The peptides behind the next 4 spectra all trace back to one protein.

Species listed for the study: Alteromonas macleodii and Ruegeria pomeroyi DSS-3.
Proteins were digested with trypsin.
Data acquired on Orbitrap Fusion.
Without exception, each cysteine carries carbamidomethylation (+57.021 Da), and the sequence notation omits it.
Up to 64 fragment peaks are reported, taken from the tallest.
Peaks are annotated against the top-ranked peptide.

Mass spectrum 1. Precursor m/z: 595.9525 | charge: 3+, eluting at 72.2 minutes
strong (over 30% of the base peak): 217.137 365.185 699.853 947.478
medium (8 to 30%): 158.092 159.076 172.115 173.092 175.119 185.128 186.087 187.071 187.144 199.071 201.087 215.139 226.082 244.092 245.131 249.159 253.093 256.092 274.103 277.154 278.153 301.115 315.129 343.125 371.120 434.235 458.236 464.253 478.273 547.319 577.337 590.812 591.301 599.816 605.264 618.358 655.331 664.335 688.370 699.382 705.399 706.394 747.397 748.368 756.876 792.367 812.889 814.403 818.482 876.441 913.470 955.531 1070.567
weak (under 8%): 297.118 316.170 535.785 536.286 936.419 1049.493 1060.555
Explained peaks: 256.092 [b3-H2O] | 274.103 [b3] | 278.153 [y2] | 297.118 [int ENA-H2O] | 301.115 [int GEN] | 315.129 [int ENA] | 365.185 [y3] | 371.120 [b4-NH3] | 464.253 [y4] | 478.273 [y8++] | 535.785 [y9++] | 536.286 [y9++ 13C] | 577.337 [y5] | 590.812 [y10-H2O++] | 591.301 [y10-NH3++] | 599.816 [y10++] | 605.264 [b11++] | 655.331 [y11-H2O++] | 664.335 [y11++] | 688.370 [y6-NH3] | 699.853 [y12++] | 705.399 [y6] | 748.368 [y13-NH3++] | 756.876 [y13++] | 812.889 [y14-NH3++] | 818.482 [y7] | 955.531 [y8] | 1070.567 [y9]
Possible peptides: {"SGENAEQDHLQLVSMK": 0.99}
Probably mixed in: MIAEEALTSAR/2 at m/z 596.30, with 175.119 [y1] | 245.131 [b2] | 316.170 [b3] | 434.235 [y4] | 547.319 [y5] | 618.358 [y6] | 747.397 [y7] | 876.441 [y8] | 947.478 [y9] | 1060.555 [y10]

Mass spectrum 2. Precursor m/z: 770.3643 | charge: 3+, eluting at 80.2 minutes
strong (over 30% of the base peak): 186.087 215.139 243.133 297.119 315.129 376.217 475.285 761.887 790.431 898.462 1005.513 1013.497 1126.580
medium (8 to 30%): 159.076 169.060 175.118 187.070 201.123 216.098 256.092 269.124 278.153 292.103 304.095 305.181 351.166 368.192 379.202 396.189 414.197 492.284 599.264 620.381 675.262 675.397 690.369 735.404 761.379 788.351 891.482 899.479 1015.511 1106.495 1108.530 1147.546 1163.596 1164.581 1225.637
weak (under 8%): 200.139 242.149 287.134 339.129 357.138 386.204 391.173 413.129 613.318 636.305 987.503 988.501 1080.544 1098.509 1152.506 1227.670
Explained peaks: 200.139 [y2-H2O] | 201.123 [y2-NH3] | 215.139 [a2] | 243.133 [b2] | 269.124 [int ANT-H2O] | 287.134 [int ANT] | 304.095 [int DGM] | 305.181 [y3] | 376.217 [y4] | 475.285 [y5] | 675.262 [b6] | 675.397 [y7] | 761.379 [y16++] | 761.887 [y16++ 13C] | 788.351 [b7] | 790.431 [y8] | 891.482 [y9] | 987.503 [y10-H2O] | 988.501 [y10-NH3] | 1005.513 [y10] | 1098.509 [y22++] | 1163.596 [y12]
Possible peptides: {"LEEDGMIATGESANTDTVVASAK": 0.99}
Probably mixed in: EGQVLDYDKLTMK/2 at m/z 770.39, with 187.070 [b2] | 278.153 [y2] | 315.129 [b3] | 379.202 [y3] | 414.197 [b4] | 492.284 [y4] | 620.381 [y5] | 735.404 [y6] | 1013.497 [y8] | 1126.580 [y9]

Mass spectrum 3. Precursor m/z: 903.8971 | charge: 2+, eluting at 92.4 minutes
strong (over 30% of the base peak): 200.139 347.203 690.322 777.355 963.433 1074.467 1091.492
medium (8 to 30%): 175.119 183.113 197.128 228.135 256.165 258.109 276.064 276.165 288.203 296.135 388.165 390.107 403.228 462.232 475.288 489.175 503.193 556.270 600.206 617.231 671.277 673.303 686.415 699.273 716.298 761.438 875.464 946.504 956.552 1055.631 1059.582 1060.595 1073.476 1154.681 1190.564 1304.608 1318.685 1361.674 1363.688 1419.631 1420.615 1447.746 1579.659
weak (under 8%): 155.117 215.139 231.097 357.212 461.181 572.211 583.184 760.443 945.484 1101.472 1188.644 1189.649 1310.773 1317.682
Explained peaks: 175.119 [y1] | 200.139 [a2] | 228.135 [b2] | 276.064 [int CD] | 276.165 [y2] | 347.203 [y3] | 388.165 [b3] | 390.107 [int CDN] | 462.232 [y4] | 489.175 [int CDNV] | 503.193 [b4] | 600.206 [b5-NH3] | 617.231 [b5] | 673.303 [y6-NH3] | 690.322 [y6] | 699.273 [b6-NH3] | 716.298 [b6] | 777.355 [y7] | 963.433 [y8] | 1073.476 [y9-H2O] | 1074.467 [y9-NH3] | 1091.492 [y9] | 1190.564 [y10] | 1304.608 [y11] | 1419.631 [y12] | 1579.659 [y13]
Possible peptides: {"NLCDNVQWSPMDATR": 0.99}

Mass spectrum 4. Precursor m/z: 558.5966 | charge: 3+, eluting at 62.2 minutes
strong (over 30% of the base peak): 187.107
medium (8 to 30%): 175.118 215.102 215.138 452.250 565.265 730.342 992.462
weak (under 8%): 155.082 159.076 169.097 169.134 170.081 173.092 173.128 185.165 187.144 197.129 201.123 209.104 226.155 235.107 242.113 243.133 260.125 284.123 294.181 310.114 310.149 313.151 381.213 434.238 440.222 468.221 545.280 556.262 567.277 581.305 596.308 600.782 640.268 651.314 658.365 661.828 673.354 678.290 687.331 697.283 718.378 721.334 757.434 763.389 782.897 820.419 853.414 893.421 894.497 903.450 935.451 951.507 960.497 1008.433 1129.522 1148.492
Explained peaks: 155.082 [int GP] | 159.076 [int SA] | 169.134 [int PV-CO] | 173.092 [int AT] | 187.107 [a2] | 197.129 [int PV] | 209.104 [int AH] | 215.102 [b2] | 235.107 [int SF] | 242.113 [int SAT-H2O] | 260.125 [int SAT] | 284.123 [b3-H2O] | 294.181 [y2] | 310.114 [int HGD] | 310.149 [int TAH] | 381.213 [y3] | 434.238 [y4-H2O] | 452.250 [y4] | 468.221 [y9++] | 556.262 [y11-H2O++] | 565.265 [y11++] | 567.277 [y5] | 600.782 [y12++] | 651.314 [y13++] | 721.334 [b8-H2O] | 730.342 [y15++] | 763.389 [y7] | 820.419 [y8] | 935.451 [y9] | 992.462 [y10] | 1008.433 [b11] | 1129.522 [y11]
Possible peptides: {"DVSATAHGDGPVDASFK": 0.99}

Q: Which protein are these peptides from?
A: 2-isopropylmalate synthase (leuA, Q5LWC0, Ruegeria pomeroyi).

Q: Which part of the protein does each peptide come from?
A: NLCDNVQWSPMDATR (135-149), SGENAEQDHLQLVSMK (385-400), DVSATAHGDGPVDASFK (421-437), LEEDGMIATGESANTDTVVASAK (471-493).

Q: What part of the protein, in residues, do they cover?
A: 71 of 524 residues (14%).